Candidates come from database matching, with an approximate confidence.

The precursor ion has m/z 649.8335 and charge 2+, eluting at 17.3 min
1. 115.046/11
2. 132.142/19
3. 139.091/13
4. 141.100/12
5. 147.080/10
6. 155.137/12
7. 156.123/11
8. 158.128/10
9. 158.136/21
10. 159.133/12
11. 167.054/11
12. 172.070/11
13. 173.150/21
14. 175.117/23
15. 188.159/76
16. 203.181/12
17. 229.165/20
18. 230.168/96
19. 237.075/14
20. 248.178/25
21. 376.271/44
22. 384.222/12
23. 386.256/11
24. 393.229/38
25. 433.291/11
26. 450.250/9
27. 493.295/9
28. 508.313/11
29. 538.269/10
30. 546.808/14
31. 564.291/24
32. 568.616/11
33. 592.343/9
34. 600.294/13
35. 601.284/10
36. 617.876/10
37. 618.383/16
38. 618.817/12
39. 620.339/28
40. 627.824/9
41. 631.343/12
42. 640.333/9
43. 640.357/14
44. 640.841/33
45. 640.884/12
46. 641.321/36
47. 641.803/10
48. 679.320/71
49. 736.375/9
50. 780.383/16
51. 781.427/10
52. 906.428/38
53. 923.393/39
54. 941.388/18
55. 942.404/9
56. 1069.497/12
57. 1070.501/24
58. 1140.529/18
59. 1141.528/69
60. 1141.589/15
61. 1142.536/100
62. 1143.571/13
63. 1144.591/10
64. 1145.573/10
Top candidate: [+229.1629]-YGNDEDK[+229.1629]
ID confidence: 90%
PTMs: a TMT 6/10/11-plex tag on the N-terminus and a TMT 6/10/11-plex tag on K7 | Formula: C50[13C]8H89N11[15N]2O20 | Precursor error: -2.4 ppm | Cleavages seen: 5 of 6 | Measured neutral mass: 1297.652 Da
What each peak is:
230.17: whole tag
679.32: b4
376.27: y1
923.39: b6
393.23: b1
906.43: y6
641.32: parent-NH3++
620.34: y3
564.29: b3
450.25: b2

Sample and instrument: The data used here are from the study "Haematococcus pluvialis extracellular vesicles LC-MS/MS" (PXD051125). Sample details: organism: Haematococcus pluvialis; material: extracellular vesicles from culture medium; treatment: high light (350 µmol/m2/s) and sodium acetate (45 mM) stress; extract: exosome protein extraction kit, tryptic peptides; method: TMT labelling, HPLC fractionation, LC-MS/MS. The proteins had been digested by trypsin.